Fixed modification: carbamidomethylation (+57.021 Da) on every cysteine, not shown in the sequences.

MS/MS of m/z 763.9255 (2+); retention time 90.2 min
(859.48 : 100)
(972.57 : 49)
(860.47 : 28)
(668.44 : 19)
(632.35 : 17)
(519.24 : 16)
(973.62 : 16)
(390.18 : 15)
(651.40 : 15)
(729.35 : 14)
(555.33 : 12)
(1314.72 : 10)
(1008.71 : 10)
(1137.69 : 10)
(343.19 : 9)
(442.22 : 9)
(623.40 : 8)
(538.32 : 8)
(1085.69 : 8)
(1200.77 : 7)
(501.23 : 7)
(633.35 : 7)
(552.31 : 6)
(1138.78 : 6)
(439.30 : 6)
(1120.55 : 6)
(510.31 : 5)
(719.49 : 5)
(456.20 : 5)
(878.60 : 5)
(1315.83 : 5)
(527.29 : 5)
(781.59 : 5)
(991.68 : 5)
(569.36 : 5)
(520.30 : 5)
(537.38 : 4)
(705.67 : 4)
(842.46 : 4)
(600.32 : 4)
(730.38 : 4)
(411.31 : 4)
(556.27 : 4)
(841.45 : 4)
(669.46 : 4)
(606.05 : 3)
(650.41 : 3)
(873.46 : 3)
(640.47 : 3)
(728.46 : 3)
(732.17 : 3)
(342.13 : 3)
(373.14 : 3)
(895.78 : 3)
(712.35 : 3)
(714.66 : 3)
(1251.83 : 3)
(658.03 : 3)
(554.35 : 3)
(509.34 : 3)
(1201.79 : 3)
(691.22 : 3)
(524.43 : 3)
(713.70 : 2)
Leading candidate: VLNDLILNLENEK (99%)
PTMs: none; Calculated monoisotopic mass: 1525.8352 Da; Bonds covered: 10 of 12; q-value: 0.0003; From protein: Ribonuclease (rnhB, Q5ZZU4); Taxon: Mesomycoplasma hyopneumoniae; Residues whose order the peaks leave open: V1-L2, E12-K13
Marked peaks:
(859.48 : 100) "y7"
(972.57 : 49) "y8"
(860.47 : 28) "y7+i"
(668.44 : 19) "b6"
(632.35 : 17) "y5"
(519.24 : 16) "y4"
(973.62 : 16) "y8+i"
(390.18 : 15) "y3"
(651.40 : 15) "b6-NH3"
(729.35 : 14) "y6-NH3"
(555.33 : 12) "b5"
(1314.72 : 10) "y11"
(1008.71 : 10) "b9"
(1137.69 : 10) "b10"
(343.19 : 9) "unassigned"
(442.22 : 9) "b4"
(623.40 : 8) "unassigned"
(538.32 : 8) "b5-NH3"
(1085.69 : 8) "y9"
(1200.77 : 7) "y10"
(501.23 : 7) "y4-H2O"
(633.35 : 7) "y5+i"
(552.31 : 6) "unassigned"
(1138.78 : 6) "b10+i"
(439.30 : 6) "unassigned"
(1120.55 : 6) "unassigned"
(510.31 : 5) "unassigned"
(719.49 : 5) "unassigned"
(456.20 : 5) "unassigned"
(878.60 : 5) "b8-NH3"
(1315.83 : 5) "y11+i"
(527.29 : 5) "a5"
(781.59 : 5) "b7"
(991.68 : 5) "b9-NH3"
(569.36 : 5) "unassigned"
(520.30 : 5) "y4+i"
(537.38 : 4) "b5-H2O"
(705.67 : 4) "unassigned"
(842.46 : 4) "y7-NH3"
(600.32 : 4) "unassigned"
(730.38 : 4) "y6-NH3+i"
(411.31 : 4) "unassigned"
(556.27 : 4) "b5+i"
(841.45 : 4) "y7-H2O"
(669.46 : 4) "b6+i"
(606.05 : 3) "unassigned"
(650.41 : 3) "b6-H2O"
(873.46 : 3) "unassigned"
(640.47 : 3) "a6"
(728.46 : 3) "y6-H2O"
(732.17 : 3) "unassigned"
(342.13 : 3) "unassigned"
(373.14 : 3) "unassigned"
(895.78 : 3) "unassigned"
(712.35 : 3) "unassigned"
(714.66 : 3) "unassigned"
(1251.83 : 3) "b11"
(658.03 : 3) "unassigned"
(554.35 : 3) "unassigned"
(509.34 : 3) "unassigned"
(1201.79 : 3) "y10+i"
(691.22 : 3) "unassigned"
(524.43 : 3) "unassigned"
(713.70 : 2) "unassigned"

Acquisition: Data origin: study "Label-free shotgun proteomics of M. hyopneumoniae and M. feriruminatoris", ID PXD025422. The study covers Mesomycoplasma hyopneumoniae 232 and Mycoplasma feriruminatoris. Sample details: strain: 232; material: cells; medium: Hayflick medium without glucose with 0.5% sodium pyruvate; time: 48 h growth. The proteins underwent trypsin digestion. Run on LTQ Orbitrap Velos, fragmented with CID. Expect fragment mass errors of up to 0.5 m/z.